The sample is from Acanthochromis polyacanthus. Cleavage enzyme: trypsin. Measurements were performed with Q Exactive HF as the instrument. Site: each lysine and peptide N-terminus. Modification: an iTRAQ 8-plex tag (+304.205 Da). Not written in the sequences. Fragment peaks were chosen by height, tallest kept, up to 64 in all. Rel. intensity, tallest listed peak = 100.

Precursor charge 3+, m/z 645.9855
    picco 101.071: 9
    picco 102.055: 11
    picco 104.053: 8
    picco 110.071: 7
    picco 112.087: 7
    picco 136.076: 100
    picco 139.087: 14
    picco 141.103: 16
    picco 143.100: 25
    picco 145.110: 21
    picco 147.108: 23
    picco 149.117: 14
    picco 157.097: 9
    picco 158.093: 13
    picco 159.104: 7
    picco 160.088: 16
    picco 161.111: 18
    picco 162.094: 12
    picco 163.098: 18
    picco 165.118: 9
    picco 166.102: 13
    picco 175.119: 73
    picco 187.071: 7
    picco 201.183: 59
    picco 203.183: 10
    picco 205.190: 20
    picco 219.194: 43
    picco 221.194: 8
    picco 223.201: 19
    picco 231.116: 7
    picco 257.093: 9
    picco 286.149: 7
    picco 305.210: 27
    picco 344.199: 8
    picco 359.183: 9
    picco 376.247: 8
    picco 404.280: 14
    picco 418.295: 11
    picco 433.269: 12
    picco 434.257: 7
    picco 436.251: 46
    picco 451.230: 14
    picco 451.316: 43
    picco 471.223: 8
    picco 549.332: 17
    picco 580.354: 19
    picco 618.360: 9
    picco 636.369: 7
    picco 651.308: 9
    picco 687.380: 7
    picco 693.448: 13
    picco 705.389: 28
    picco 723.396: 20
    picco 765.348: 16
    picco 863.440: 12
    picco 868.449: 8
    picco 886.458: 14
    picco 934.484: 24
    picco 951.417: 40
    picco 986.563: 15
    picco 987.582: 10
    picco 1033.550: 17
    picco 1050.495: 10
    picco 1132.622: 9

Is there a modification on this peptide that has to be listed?
No, none to report.

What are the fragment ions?
y1+ +R (175.12) | y3+ +FE (451.23) | y5+ +AE (651.31) | y6+ +N (765.35) | y8+ +GE (951.42) | y9+ +V (1050.50) | b1+ +M (436.25) | b2+ +I (549.33) | b3+ +S (636.37) | b4+ +S (723.40) | b5+ +Y (886.46) | y1-NH3+ (158.09) | y2-H2O+ (286.15) | b3-H2O+ (618.36) | b4-H2O+ (705.39) | b5-H2O+ (868.45) | E immonium (102.06) | M immonium (104.05) | R-NH3 immonium (112.09) | Y immonium (136.08) | intact tag (305.21)

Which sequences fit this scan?
#1 MISSYVGENAEFER: confident